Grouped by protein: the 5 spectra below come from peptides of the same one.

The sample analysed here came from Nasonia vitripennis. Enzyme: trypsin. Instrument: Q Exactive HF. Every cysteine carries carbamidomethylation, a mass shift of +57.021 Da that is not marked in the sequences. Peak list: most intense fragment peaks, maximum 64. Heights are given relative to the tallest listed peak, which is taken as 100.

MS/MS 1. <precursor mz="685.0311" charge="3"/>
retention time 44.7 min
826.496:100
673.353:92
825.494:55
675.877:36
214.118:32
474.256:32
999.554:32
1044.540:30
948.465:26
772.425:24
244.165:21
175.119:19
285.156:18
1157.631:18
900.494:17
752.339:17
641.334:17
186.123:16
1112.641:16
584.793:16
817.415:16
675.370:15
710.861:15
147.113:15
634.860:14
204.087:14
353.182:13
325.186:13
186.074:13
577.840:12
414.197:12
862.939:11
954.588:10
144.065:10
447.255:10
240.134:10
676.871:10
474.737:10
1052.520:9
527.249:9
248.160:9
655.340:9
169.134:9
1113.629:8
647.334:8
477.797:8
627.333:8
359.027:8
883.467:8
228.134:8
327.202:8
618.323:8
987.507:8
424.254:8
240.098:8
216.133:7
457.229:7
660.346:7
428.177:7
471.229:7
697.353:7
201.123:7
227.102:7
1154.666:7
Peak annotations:
147.113: y(1)
447.255: y(4)
673.353: y(6)
772.425: y(7)
999.554: y(9)
1112.641: y(10)
675.877: y(12)++
862.939: y(15)++
618.323: y(16)+++
647.334: y(17)+++
201.123: b(2)
471.229: b(8)++
584.793: b(10)++
641.334: b(11)++
655.340: y(6)-H2O
424.254: int(NLVP)
428.177: int(PESN)
527.249: int(PESNV)
Suggested sequence: LSKDCVTHLNLVPESNVK
P(correct): 99%
Probably mixed in: NVIGGISQQAVER [z=2] - y(1) 175.119, b(2) 214.118, b(3) 327.202, y(7) 817.415, y(10) 1044.540, y(11) 1157.631

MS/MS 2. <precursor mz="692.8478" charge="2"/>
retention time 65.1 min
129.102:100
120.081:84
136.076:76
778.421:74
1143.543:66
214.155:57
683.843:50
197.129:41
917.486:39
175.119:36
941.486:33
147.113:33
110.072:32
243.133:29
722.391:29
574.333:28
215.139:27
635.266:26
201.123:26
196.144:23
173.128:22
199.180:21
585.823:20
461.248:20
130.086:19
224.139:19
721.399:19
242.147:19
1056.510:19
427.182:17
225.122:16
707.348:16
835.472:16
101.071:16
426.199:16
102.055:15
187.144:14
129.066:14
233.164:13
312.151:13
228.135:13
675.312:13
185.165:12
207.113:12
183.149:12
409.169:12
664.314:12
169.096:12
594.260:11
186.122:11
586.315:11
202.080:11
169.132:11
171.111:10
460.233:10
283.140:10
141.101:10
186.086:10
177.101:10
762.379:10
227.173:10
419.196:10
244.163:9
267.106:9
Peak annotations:
175.119: y(1)
461.248: y(4)
574.333: y(5)
721.399: y(6)
778.421: y(7)
941.486: y(8)
1056.510: y(9)
1143.543: y(10)
242.147: b(2)
224.139: b(2)-H2O
225.122: b(2)-NH3
312.151: b(3)-NH3
426.199: b(4)-H2O
427.182: b(4)-NH3
101.071: a(1)
214.155: a(2)
683.843: prec-H2O++
173.128: int(LS-CO)
186.086: int(NA)
187.144: int(LT-CO)
197.129: int(LT-H2O)
201.123: int(LS)
215.139: int(LT)
120.081: imm(F)
136.076: imm(Y)
Suggested sequence: QLSDYGFLTNAR
P(correct): 99%

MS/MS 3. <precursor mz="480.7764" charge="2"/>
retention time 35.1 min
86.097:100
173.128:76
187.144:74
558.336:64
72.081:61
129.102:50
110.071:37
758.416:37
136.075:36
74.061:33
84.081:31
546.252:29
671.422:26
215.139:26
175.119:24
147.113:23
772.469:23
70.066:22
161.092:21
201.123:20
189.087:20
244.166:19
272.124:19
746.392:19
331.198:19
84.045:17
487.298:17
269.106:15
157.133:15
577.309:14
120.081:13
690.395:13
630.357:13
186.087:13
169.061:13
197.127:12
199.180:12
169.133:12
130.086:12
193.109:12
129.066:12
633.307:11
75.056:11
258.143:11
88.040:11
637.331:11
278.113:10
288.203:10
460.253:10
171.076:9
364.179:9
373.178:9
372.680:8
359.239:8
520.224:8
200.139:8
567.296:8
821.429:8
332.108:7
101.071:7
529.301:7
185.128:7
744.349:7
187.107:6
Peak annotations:
175.119: y(1)
288.203: y(2)
359.239: y(3)
487.298: y(4)
558.336: y(5)
671.422: y(6)
772.469: y(7)
189.087: b(2)
171.076: b(2)-H2O
272.124: b(3)-H2O
74.061: a(1)
161.092: a(2)
84.045: imm(Q-NH3)
86.097: imm(L/I)
101.071: imm(Q)
Suggested sequence: TSTIAQALR
P(correct): 99%

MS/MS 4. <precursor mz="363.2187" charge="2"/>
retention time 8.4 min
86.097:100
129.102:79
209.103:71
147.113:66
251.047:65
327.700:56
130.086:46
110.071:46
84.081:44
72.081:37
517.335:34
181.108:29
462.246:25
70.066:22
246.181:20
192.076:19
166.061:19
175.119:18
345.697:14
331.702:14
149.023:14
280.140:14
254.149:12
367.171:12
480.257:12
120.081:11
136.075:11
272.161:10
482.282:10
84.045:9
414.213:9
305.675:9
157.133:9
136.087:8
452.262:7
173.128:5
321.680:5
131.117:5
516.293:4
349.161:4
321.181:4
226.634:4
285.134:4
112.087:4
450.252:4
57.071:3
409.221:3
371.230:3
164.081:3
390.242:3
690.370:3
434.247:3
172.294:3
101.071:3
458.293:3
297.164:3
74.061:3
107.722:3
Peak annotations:
147.113: y(1)
246.181: y(2)
517.335: y(5)
327.700: y(6)++
209.103: b(2)
280.140: b(3)
367.171: b(4)
480.257: b(5)
129.102: y(1)-H2O
130.086: y(1)-NH3
349.161: b(4)-H2O
462.246: b(5)-H2O
181.108: a(2)
452.262: a(5)
254.149: int(ASI-H2O)
272.161: int(ASI)
371.230: int(ASIV)
409.221: int(HASI)
72.081: imm(V)
84.081: imm(K-NH3)
86.097: imm(L/I)
110.071: imm(H)
Suggested sequence: AHASIVK
P(correct): 99%

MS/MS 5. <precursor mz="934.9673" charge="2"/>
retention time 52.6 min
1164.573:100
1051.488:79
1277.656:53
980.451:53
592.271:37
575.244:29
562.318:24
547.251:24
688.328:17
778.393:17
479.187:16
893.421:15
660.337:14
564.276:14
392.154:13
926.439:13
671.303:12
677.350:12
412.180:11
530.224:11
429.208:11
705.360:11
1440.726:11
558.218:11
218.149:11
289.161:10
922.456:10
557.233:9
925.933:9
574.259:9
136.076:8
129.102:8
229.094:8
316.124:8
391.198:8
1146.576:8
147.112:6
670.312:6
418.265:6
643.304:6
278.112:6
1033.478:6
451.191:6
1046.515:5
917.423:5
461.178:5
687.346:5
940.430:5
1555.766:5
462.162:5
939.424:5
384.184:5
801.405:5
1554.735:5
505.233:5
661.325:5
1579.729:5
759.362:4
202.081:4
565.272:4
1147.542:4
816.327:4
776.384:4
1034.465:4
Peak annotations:
147.112: y(1)
218.149: y(2)
418.265: y(4)
562.318: y(6)
677.350: y(7)
778.393: y(8)
893.421: y(9)
980.451: y(10)
1051.488: y(11)
1164.573: y(12)
1277.656: y(13)
1440.726: y(14)
429.208: b(4)
592.271: b(5)
705.360: b(6)
129.102: y(1)-H2O
1033.478: y(11)-H2O
1034.465: y(11)-NH3
1147.542: y(12)-NH3
412.180: b(4)-NH3
574.259: b(5)-H2O
575.244: b(5)-NH3
687.346: b(6)-H2O
688.328: b(6)-NH3
564.276: a(5)
202.081: int(SN)
229.094: int(NN)
278.112: int(NY)
316.124: int(SNN)
391.198: int(NYI)
392.154: int(NNY)
479.187: int(SNNY)
136.076: imm(Y)
Suggested sequence: LSNNYILASDTDGSTVAK
P(correct): 99%

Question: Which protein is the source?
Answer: RNA helicase (100680149, A0A7M7GCF6).

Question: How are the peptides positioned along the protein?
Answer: LSNNYILASDTDGSTVAK (276-293), LSKDCVTHLNLVPESNVK (365-382), TSTIAQALR (473-481), AHASIVK (664-670), QLSDYGFLTNAR (806-817).

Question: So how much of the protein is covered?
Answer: Coverage by residue: 64 of 927 (7%).